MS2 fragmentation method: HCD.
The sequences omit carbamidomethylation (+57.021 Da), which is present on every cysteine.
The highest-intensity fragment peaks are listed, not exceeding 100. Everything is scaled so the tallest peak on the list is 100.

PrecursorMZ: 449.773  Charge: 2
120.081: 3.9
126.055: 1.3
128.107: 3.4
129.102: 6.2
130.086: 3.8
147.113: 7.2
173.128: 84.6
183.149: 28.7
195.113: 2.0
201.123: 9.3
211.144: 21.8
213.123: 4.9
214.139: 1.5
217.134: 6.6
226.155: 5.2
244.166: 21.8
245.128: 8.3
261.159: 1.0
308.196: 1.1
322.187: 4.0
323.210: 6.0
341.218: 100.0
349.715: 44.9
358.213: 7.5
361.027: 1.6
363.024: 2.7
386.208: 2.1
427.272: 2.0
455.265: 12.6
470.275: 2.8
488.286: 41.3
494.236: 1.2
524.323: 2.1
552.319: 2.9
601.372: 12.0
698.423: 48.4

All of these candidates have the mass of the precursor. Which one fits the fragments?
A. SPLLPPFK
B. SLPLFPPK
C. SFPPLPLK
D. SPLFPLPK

B fits best. Matched b and y fragment ions: 3 for A, 8 for B, 1 for C and 3 for D.

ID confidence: 99%
Peak identities:
120.081 → Imm-F
129.102 → y1-H2O
130.086 → y1-NH3
147.113 → y1
173.128 → a2
183.149 → internal LP-CO
195.113 → internal PP
201.123 → b2
211.144 → internal LP
217.134 → internal FP-CO
226.155 → y2-H2O
244.166 → y2
245.128 → internal FP
261.159 → internal LF
323.210 → y3-H2O
341.218 → y3
349.715 → y6++
358.213 → internal PLF
455.265 → internal PLFP
470.275 → y4-H2O
488.286 → y4
552.319 → internal PLFPP
601.372 → y5
698.423 → y6